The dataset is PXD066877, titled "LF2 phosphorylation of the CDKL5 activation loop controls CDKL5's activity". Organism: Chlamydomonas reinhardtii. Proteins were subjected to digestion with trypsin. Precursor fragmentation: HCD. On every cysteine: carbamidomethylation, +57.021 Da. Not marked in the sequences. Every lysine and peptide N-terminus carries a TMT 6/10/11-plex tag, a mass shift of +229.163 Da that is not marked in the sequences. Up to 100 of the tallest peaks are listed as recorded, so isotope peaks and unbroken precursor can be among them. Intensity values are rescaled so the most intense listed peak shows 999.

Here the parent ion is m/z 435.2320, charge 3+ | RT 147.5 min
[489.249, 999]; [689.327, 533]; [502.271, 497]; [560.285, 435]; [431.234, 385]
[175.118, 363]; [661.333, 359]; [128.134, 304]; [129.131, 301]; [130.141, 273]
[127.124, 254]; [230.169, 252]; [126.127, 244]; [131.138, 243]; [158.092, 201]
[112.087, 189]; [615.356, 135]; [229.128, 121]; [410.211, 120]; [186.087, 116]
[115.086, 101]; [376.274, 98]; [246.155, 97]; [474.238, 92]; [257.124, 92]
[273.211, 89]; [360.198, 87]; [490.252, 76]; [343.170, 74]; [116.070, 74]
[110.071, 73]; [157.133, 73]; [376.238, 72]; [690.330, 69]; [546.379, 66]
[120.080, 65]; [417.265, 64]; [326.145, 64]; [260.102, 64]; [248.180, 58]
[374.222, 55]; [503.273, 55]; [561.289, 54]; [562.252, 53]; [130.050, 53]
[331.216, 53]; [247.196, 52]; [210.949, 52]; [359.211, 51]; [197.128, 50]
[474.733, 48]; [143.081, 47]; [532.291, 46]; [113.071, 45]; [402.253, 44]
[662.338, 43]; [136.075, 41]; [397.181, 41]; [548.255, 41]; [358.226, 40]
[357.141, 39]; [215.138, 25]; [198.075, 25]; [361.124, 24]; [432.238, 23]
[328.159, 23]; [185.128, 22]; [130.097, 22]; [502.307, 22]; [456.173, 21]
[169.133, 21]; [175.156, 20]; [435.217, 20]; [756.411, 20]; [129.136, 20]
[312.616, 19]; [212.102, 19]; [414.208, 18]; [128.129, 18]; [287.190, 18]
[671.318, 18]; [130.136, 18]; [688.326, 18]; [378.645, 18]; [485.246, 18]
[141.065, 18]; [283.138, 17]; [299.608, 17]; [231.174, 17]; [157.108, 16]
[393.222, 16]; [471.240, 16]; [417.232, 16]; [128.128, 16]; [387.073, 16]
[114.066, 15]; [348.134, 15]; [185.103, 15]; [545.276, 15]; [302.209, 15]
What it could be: {"GSDAELAANAR": "near certain"}
PTMs: only the fixed ones; Elemental formula: C50[13C]4H91N16[15N]O20; Calculated monoisotopic mass: 1302.6731 Da; Mass error: +0.8 ppm; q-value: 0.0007; Observed mass: 1302.674 Da; Residues the ladder does not order: none
Fragment matches:
489.25  b(3)
689.33  b(5)
502.27  y(5)
560.29  b(4)
431.23  y(4)
175.12  y(1)
661.33  a(5)
128.13  reporter ion
129.13  reporter ion
130.14  reporter ion
127.12  reporter ion
230.17  tag ion
126.13  reporter ion
131.14  reporter ion
158.09  y(1)-NH3
112.09  Imm-R-NH3
615.36  y(6)
229.13  y(2)-NH3
186.09  internal AN
115.09  internal AA-CO
246.16  y(2)
257.12  internal AAN
360.20  y(3)
490.25  b(3) M+1
343.17  y(3)-NH3
157.13  internal LA-CO
690.33  b(5) M+1
374.22  b(2)
503.27  y(5) M+1
561.29  b(4) M+1
143.08  internal AA
532.29  a(4)
662.34  a(5) M+1
432.24  y(4) M+1
328.16  internal AANA
185.13  internal LA
129.14  reporter ion
414.21  y(4)-NH3
128.13  reporter ion
287.19  b(1)
671.32  b(5)-H2O
130.14  reporter ion
485.25  y(5)-NH3
231.17  tag ion M+1
157.11  y(1)-H2O
471.24  b(3)-H2O
128.13  reporter ion